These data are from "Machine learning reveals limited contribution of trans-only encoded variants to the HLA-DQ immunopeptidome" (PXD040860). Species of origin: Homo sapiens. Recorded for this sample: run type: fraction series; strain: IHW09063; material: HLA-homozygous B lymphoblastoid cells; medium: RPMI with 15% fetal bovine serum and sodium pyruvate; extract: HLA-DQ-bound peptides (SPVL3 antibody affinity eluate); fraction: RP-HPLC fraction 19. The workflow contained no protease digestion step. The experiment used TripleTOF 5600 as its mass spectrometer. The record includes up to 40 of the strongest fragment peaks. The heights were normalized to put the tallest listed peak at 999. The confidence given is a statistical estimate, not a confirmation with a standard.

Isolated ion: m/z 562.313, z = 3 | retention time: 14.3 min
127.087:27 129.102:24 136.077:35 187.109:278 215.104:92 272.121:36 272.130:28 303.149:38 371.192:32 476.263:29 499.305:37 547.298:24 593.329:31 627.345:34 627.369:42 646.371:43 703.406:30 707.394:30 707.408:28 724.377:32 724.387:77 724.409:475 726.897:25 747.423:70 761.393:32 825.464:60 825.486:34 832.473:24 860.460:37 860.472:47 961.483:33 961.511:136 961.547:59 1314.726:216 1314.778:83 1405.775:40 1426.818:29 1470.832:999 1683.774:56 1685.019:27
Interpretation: AFTKLGELTMQLHPV (90%)
Molecular formula: C77H125N19O21S
Calculated monoisotopic mass: 1683.9018 Da
Intensity explained: 37%
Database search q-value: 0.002
Protein match: BPTF-associated chromatin complex component 1 (BACC1, Q8IXM2)
Protein's organism: Homo sapiens
Neutral mass: 1683.917 Da
Residues whose order the peaks leave open: A1-E7, Q11-H13, P14-V15
Explained peaks: 1470.832 [b(13)], 747.423 [b(7)], 961.547 [b(9)], 860.472 [b(8)], 724.377 [y(6)], 593.329 [y(5)], 476.263 [int QLHP], 726.897 [b(13)-H2O(2+)]